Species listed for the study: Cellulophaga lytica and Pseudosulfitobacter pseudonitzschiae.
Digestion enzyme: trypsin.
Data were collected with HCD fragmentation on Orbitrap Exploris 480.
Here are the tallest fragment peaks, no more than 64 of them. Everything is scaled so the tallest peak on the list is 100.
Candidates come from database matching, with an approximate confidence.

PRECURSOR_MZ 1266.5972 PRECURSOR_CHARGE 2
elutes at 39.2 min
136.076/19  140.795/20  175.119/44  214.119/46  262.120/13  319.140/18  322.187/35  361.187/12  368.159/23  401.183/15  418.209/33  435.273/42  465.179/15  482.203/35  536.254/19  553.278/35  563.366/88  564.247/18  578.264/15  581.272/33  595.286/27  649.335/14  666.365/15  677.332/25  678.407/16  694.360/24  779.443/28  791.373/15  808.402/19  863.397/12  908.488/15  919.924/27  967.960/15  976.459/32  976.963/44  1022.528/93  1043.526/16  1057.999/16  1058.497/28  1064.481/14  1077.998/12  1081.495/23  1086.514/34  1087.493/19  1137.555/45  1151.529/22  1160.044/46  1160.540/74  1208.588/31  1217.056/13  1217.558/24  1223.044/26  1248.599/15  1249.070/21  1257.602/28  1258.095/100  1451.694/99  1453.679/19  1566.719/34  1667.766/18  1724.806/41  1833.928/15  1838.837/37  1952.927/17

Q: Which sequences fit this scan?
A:
  VNFGYLNGTDWGADNETDKLFR (firm)

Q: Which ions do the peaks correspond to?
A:
- Imm-Y, 136.08
- y1, 175.12
- b2, 214.12
- int(NF), 262.12
- int(NFG), 319.14
- y2, 322.19
- b3, 361.19
- int(FGY), 368.16
- b4-NH3, 401.18
- b4, 418.21
- y3, 435.27
- int(NFGY), 482.20
- a5, 553.28
- y4, 563.37
- b5-NH3, 564.25
- b5, 581.27
- a6, 666.37
- b6-NH3, 677.33
- b6, 694.36
- y6, 779.44
- b7-NH3, 791.37
- b7, 808.40
- y7, 908.49
- y16++, 919.92
- y17-NH3++, 967.96
- y17++, 976.46
- y17++ isotope, 976.96
- y8, 1022.53
- y18++, 1058.00
- y18++ isotope, 1058.50
- b10-NH3, 1064.48
- y19-NH3++, 1078.00
- b10, 1081.50
- y19++, 1086.51
- y9, 1137.56
- y20-NH3++, 1151.53
- y20++, 1160.04
- y20++ isotope, 1160.54
- y10, 1208.59
- y21++, 1217.06
- y21++ isotope, 1217.56
- y11-NH3, 1248.60
- precursor-H2O++, 1257.60
- precursor-NH3++, 1258.10
- y12, 1451.69
- y13, 1566.72
- y14, 1667.77
- y15, 1724.81
- y16, 1838.84

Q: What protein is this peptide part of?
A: TonB-dependent receptor (Celly_1047, F0RES1, Cellulophaga lytica), residues 275 to 296.

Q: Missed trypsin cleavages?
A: The chain stayed uncut after K19, which makes 1.

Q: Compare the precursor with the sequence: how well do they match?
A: Against the calculated m/z of 1266.5931, the error is +3.2 ppm.